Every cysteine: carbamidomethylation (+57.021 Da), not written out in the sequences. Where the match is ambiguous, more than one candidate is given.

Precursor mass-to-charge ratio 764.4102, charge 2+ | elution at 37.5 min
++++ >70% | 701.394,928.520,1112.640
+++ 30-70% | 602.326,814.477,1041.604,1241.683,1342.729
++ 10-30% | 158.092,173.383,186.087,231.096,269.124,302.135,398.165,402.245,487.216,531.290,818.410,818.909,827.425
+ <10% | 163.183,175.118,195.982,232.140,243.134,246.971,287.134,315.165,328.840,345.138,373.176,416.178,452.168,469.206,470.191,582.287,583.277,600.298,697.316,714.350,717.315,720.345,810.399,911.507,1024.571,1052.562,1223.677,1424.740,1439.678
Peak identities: a2 at 158.09 | y1 at 175.12 | b2 at 186.09 | TE internal at 231.10 | y2 at 232.14 | b3-H2O at 269.12 | b3 at 287.13 | ATE internal at 302.14 | b4-H2O at 398.17 | y4 at 402.25 | b4 at 416.18 | b5-H2O at 469.21 | b5-NH3 at 470.19 | b5 at 487.22 | y5 at 531.29 | b6-H2O at 582.29 | b6-NH3 at 583.28 | b6 at 600.30 | y6 at 602.33 | b7-NH3 at 697.32 | y7 at 701.39 | b8-NH3 at 810.40 | y8 at 814.48 | b8 at 827.43 | y9 at 928.52 | y10-NH3 at 1024.57 | y10 at 1041.60 | y11 at 1112.64 | y12-H2O at 1223.68 | y12 at 1241.68 | y13 at 1342.73
Best candidate: NATEALNLVAQ(deam)GLGR
Confidence in the match: high
Formula: C64H110N20O23
Precursor mass error: +0.4 ppm
Explained intensity: 87%
Protein match: Cysteine desulfurase (sufS, A0A0D8FY97)
Protein's organism: Ferrimicrobium acidiphilum

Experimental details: Organism of origin: Ferrimicrobium acidiphilum DSM 19497. Experimental condition: strain: DSM 19497; material: cells. For digestion, trypsin was used. MS instrument: Orbitrap Fusion | fragmentation: HCD.